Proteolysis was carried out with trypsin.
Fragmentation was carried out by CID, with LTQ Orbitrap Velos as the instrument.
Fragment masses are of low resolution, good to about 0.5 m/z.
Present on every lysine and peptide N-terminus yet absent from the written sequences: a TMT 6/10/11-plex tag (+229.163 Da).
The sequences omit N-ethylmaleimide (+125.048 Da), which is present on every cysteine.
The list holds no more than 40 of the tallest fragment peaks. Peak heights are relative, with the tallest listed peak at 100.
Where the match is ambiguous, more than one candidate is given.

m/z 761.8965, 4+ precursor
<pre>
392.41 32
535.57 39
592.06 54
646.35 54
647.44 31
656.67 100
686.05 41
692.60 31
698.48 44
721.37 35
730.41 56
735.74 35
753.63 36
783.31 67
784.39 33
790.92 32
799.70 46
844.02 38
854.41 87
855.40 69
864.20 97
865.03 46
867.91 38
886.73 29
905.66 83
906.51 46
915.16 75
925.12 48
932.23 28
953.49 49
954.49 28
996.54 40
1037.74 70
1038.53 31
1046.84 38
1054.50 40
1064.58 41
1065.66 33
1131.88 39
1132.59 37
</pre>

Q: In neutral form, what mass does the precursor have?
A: Result 3043.557 Da; calc: (m/z − 1.00728) × 4.

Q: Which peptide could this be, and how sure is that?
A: RPLTTSPSLEGTQETYTVAHEENVR
How sure: 0.99
Other candidates: none

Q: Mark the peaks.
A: b(9)^2 at 592.06 | y(5) at 646.35 | b(12)^2 at 735.74 | y(6) at 783.31 | y(6) iso1 at 784.39 | b(13)^2 at 799.70 | y(7) at 854.41 | b(14)^2 at 864.20 | b(22)^3 at 886.73 | y(16)^2 at 932.23 | y(8) at 953.49 | y(8) iso1 at 954.49 | b(17)^2 at 1046.84 | y(9) at 1054.50 | b(19)^2 at 1131.88

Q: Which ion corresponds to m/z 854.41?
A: The peak at m/z 854.41 is assigned to y(7), which represents the last 7 residues (AHEENVR), charge 1+.

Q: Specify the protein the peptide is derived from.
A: MAPK regulated corepressor interacting protein 2 (Mcrip2, Q9CQB2), residues 75 to 99.

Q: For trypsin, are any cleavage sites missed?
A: No missed sites.

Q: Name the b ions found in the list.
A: b9, b12, b13, b14, b17, b19 and b22.